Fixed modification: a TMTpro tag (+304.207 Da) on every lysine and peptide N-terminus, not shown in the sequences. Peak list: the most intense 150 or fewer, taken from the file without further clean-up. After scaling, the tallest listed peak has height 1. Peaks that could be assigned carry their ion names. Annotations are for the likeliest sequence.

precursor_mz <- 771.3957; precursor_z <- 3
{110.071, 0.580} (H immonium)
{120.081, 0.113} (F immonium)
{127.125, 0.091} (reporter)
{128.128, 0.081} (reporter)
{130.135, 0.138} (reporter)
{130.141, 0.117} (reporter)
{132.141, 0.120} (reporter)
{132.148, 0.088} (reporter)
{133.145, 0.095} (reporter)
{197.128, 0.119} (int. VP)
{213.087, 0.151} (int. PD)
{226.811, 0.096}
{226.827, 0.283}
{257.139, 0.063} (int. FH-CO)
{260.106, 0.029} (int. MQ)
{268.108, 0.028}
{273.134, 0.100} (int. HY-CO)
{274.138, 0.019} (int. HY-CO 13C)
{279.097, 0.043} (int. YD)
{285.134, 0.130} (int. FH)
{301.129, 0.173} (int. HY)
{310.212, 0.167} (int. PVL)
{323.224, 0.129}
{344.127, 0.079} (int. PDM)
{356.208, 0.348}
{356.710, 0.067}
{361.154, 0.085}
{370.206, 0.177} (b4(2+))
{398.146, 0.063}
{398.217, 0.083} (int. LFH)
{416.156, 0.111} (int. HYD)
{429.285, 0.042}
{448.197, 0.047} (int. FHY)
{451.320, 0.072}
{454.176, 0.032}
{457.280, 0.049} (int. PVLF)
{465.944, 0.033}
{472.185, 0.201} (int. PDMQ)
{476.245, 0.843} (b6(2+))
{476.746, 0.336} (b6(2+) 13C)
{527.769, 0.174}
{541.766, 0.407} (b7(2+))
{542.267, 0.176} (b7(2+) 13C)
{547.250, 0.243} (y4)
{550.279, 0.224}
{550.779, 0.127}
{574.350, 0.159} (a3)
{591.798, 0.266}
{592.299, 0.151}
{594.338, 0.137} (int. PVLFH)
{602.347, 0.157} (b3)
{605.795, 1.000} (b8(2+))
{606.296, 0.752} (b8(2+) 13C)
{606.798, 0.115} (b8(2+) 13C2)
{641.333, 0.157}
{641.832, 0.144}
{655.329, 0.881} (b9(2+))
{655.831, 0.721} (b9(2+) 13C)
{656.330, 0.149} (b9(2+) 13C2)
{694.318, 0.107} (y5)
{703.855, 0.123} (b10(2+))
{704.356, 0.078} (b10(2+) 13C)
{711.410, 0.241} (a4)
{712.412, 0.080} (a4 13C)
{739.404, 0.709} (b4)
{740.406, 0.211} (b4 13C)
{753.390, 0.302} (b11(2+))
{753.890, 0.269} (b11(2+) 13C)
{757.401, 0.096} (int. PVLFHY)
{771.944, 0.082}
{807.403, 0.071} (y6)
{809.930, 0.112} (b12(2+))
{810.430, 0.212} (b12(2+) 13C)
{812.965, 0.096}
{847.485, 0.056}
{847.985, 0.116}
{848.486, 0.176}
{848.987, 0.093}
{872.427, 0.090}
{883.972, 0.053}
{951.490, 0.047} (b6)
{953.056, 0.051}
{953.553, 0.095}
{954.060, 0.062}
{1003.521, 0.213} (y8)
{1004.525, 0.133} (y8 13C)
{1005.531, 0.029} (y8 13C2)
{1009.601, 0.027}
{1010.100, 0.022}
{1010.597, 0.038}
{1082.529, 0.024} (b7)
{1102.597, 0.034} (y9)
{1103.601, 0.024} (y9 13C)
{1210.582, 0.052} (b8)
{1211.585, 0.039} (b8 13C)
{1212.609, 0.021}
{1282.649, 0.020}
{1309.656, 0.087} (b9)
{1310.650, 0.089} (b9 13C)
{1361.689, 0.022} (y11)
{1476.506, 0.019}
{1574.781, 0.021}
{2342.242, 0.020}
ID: Q[Ammonia-loss]SVHPDMQVPVLFHYDI
Est. probability: 0.70
Other candidates: nothing close
Precursor neutral mass: 2311.165 Da

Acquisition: The peptides result from digestion with trypsin. The spectra were recorded on Orbitrap Fusion Lumos.